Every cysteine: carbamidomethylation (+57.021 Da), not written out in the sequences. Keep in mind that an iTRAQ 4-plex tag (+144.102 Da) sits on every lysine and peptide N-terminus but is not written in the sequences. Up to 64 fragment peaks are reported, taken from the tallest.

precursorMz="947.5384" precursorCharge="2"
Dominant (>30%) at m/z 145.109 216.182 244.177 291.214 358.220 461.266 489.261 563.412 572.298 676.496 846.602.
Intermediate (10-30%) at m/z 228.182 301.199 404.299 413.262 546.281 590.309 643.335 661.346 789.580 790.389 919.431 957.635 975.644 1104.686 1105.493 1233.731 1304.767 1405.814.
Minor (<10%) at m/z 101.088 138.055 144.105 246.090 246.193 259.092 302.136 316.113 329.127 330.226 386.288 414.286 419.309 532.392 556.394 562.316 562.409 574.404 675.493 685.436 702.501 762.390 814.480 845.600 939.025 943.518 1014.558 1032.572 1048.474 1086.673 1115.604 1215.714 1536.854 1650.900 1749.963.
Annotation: 291.21 [y(1)], 563.41 [y(2)], 676.50 [y(3)], 789.58 [y(4)], 846.60 [y(5)], 975.64 [y(6)], 1104.69 [y(7)], 1233.73 [y(8)], 1304.77 [y(9)], 1405.81 [y(10)], 1536.85 [y(11)], 1650.90 [y(12)], 244.18 [b(1)], 358.22 [b(2)], 489.26 [b(3)], 590.31 [b(4)], 661.35 [b(5)], 790.39 [b(6)], 919.43 [b(7)], 1048.47 [b(8)], 1105.49 [b(9)], 957.64 [y(6)-H2O], 1086.67 [y(7)-H2O], 1215.71 [y(8)-H2O], 572.30 [b(4)-H2O], 643.34 [b(5)-H2O], 216.18 [a(1)], 330.23 [a(2)], 461.27 [a(3)], 562.32 [a(4)], 762.39 [a(6)], 939.03 [p-NH3^2], 246.09 [internal NM], 259.09 [internal EE], 302.14 [internal TAE], 316.11 [internal EEG], 386.29 [internal LK], 556.39 [internal GLLK], 145.11 [whole tag]
Proposed sequence: VNMTAEEEGLLKK - confident
Modifications: only the fixed ones | Formula: C74[13C]9H144N19[15N]3O25S | Monoisotopic mass: 1893.0607 Da | Error: +0.8 ppm | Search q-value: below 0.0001 | Protein's organism: Mus musculus | Observed mass: 1893.062 Da | Order not fixed by the main ion series: none

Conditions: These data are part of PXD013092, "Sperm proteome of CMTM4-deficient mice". Derived from Mus musculus. Conditions of this sample: material: sperm; itraq mix: Cmtm4 knockout and wild type. Digestion was done with trypsin. The mass spectrometer used for acquisition was Q Exactive.